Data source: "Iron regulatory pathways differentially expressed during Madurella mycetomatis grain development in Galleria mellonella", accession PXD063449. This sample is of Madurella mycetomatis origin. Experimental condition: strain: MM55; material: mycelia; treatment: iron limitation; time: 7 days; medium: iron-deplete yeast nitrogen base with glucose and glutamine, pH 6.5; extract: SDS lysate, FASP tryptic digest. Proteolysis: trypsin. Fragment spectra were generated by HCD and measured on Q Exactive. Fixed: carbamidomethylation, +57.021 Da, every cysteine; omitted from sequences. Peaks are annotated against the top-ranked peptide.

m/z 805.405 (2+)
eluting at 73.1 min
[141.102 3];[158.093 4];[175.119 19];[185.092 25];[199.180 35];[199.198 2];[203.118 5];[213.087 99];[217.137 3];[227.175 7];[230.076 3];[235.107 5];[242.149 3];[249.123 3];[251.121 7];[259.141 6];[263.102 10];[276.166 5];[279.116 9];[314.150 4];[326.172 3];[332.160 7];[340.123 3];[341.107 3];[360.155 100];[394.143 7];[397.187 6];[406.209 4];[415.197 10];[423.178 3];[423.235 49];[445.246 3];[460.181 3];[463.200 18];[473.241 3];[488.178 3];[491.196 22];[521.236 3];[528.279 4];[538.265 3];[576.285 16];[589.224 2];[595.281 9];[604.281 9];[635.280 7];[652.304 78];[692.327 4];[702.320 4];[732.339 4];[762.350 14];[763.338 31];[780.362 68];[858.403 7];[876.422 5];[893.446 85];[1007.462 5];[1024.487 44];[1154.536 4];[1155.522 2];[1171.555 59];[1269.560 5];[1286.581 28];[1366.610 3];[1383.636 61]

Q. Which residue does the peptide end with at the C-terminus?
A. It is arginine (R).

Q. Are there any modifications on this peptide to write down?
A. No, none to report.

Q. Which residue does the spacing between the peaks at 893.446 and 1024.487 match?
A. The separation is 131.041, consistent with methionine (M) at residue mass 131.040.

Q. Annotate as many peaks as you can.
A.
  158.09 y1-NH3
  175.12 y1
  185.09 internal PD-CO
  199.18 a2
  213.09 internal PD
  227.18 b2
  230.08 internal GGD
  235.11 internal DF-CO
  242.15 internal LQ
  249.12 internal FT
  251.12 internal FM-CO
  259.14 y2-NH3
  263.10 internal DF
  276.17 y2
  279.12 internal FM
  326.17 internal IPD
  360.16 internal PDF
  394.14 internal DFM
  406.21 y3-NH3
  423.24 y3
  473.24 internal IPDF
  491.20 internal PDFM
  521.24 y4-NH3
  538.27 y4
  595.28 y5
  604.28 internal PDFML
  635.28 y6-NH3
  652.30 y6
  692.33 y12^2+
  732.34 internal PDFMLQ
  762.35 y7-H2O
  763.34 y7-NH3
  780.36 y7
  876.42 y8-NH3
  893.45 y8
  1007.46 y9-NH3
  1024.49 y9
  1154.54 y10-NH3
  1171.56 y10
  1269.56 y11-NH3
  1286.58 y11
  1366.61 y12-NH3
  1383.64 y12

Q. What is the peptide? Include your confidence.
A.
1. IIPDFMLQGGDFTR [almost certain]

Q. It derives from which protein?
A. Peptidyl-prolyl cis-trans isomerase (MMYC01_203505, A0A175W703), residues 80 to 93.

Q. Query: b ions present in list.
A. b2.

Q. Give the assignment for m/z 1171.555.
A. m/z 1171.555 is labelled y10, which refers to the last 10 residues (FMLQGGDFTR), charge 1+.